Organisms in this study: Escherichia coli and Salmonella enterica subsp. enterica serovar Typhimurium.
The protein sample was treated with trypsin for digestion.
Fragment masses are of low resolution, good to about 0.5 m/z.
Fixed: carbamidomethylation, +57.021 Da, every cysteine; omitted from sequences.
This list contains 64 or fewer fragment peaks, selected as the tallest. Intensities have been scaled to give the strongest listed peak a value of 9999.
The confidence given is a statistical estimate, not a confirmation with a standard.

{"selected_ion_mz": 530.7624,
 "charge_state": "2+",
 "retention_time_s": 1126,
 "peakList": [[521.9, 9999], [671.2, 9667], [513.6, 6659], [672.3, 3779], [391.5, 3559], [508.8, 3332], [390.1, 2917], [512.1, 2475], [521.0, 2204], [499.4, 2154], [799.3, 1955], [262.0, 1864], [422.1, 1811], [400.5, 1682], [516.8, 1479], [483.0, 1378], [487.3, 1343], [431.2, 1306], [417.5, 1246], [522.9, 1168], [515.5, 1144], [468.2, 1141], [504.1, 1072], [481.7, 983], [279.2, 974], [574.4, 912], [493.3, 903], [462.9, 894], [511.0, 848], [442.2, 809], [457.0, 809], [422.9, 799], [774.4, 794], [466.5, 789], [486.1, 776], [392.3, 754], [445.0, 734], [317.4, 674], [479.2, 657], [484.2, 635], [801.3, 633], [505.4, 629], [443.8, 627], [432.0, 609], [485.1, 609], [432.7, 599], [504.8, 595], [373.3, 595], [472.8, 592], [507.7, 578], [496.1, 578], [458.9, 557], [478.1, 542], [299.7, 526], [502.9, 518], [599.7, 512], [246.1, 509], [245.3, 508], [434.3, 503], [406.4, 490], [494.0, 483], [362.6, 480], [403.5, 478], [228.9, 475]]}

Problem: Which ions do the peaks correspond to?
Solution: 246.1: y2, 671.2: y6, 799.3: y7, 262.0: b2, 390.1: b3, 521.9: prec-H2O++, 672.3: y6 isotope

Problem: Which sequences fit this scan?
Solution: FNQPEQAAR
Certainty: 0.99
Not ruled out: none close

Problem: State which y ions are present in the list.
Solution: y2, y6 and y7.